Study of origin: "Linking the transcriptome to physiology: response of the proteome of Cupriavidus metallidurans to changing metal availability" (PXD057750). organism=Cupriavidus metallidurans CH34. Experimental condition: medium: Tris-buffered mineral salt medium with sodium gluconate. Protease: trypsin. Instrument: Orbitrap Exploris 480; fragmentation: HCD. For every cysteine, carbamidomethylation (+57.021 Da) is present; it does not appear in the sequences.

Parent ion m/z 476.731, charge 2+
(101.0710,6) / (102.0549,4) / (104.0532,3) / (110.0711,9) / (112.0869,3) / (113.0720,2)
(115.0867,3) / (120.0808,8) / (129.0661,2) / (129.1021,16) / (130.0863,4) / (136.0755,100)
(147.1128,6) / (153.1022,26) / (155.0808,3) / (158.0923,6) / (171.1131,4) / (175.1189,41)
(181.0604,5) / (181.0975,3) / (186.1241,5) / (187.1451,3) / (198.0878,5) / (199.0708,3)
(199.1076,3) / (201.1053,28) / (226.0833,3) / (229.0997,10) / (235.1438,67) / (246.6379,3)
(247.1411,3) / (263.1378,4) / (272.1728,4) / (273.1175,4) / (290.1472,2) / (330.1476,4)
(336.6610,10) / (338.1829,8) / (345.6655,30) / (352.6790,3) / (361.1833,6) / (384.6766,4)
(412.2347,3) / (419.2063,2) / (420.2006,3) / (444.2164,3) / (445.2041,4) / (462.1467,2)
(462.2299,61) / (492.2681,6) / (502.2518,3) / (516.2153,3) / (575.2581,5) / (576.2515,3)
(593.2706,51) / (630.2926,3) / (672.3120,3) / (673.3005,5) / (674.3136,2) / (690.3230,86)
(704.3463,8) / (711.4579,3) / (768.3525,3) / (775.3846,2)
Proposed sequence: YVPMTADR - 0.99
PTMs: none
Explained intensity: 74%
Bonds covered: 6 of 7
Protein match: Phosphomethylpyrimidine synthase (thiC, Q1LS28)
Taxon: Cupriavidus metallidurans
Precursor neutral mass: 951.447 Da
Residues the ladder does not order: Y1-V2
Annotation:
- y1 +R, 175.1189
- y2 +D, 290.1472
- y3 +A, 361.1833
- y4 +T, 462.2299
- y5 +M, 593.2706
- y6 +P, 690.3230
- y6^2, 345.6655
- b2 +YV, 263.1378
- y1-NH3, 158.0923
- y2-NH3, 273.1175
- y4-H2O, 444.2164
- y4-NH3, 445.2041
- y5-H2O, 575.2581
- y6-H2O, 672.3120
- y6-NH3, 673.3005
- y6-H2O^2, 336.6610
- a2, 235.1438
- internal PM-CO, 201.1053
- internal PM, 229.0997
- internal PMT, 330.1476
- internal PMTAD, 516.2153
- imm M, 104.0532
- imm R-NH3, 112.0869
- imm Y, 136.0755